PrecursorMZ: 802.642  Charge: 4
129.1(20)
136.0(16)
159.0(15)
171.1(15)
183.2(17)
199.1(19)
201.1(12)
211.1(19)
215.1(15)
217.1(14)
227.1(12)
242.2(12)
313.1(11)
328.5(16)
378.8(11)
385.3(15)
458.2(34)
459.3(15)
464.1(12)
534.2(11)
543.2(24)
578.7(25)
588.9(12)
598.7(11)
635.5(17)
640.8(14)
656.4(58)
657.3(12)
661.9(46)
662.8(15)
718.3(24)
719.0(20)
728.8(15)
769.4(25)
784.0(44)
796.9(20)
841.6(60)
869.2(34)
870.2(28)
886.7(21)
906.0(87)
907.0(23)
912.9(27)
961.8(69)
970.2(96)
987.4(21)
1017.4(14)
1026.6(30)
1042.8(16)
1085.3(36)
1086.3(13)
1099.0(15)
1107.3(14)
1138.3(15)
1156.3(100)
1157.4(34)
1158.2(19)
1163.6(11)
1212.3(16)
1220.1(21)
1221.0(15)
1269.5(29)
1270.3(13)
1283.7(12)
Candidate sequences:
1. DDENHEESEALQEDMLGNRLLLPTPTIK	0.99
Modified residues: none
Formula: C135H219N37O51S
Taxon: Mus musculus
Ion assignments:
129.1(20) (?)
136.0(16) (?)
159.0(15) (?)
171.1(15) (?)
183.2(17) (?)
199.1(19) (?)
201.1(12) (?)
211.1(19) (?)
215.1(15) (?)
217.1(14) (?)
227.1(12) (?)
242.2(12) (y2-18)
313.1(11) (?)
328.5(16) (?)
378.8(11) (?)
385.3(15) (y7^2)
458.2(34) (y4)
459.3(15) (?)
464.1(12) (?)
534.2(11) (?)
543.2(24) (b9^2)
578.7(25) (b10^2)
588.9(12) (?)
598.7(11) (?)
635.5(17) (b11^2)
640.8(14) (?)
656.4(58) (y6)
657.3(12) (y6 iso1)
661.9(46) (y12^2)
662.8(15) (?)
718.3(24) (?)
719.0(20) (?)
728.8(15) (?)
769.4(25) (y7)
784.0(44) (y14^2)
796.9(20) (?)
841.6(60) (y15^2)
869.2(34) (b7)
870.2(28) (?)
886.7(21) (b15^2)
906.0(87) (y16^2)
907.0(23) (?)
912.9(27) (?)
961.8(69) (?)
970.2(96) (y17^2)
987.4(21) (?)
1017.4(14) (?)
1026.6(30) (y18^2)
1042.8(16) (?)
1085.3(36) (b9)
1086.3(13) (b9 iso1)
1099.0(15) (?)
1107.3(14) (?)
1138.3(15) (b10-18)
1156.3(100) (b10)
1157.4(34) (b10 iso1)
1158.2(19) (?)
1163.6(11) (b20^2)
1212.3(16) (?)
1220.1(21) (b21^2)
1221.0(15) (?)
1269.5(29) (b11)
1270.3(13) (b11 iso1)
1283.7(12) (?)

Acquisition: The biological material was derived from Mus musculus. Sample conditions: strain: Swiss; material: brain synaptic membrane fraction; time: postnatal day 15; extract: co-immunoprecipitation, on-bead tryptic digest. Digestion of the proteins employed trypsin. The spectra come from Orbitrap Fusion, and fragmentation was by HCD. Fragment masses are of low resolution, good to about 0.5 m/z.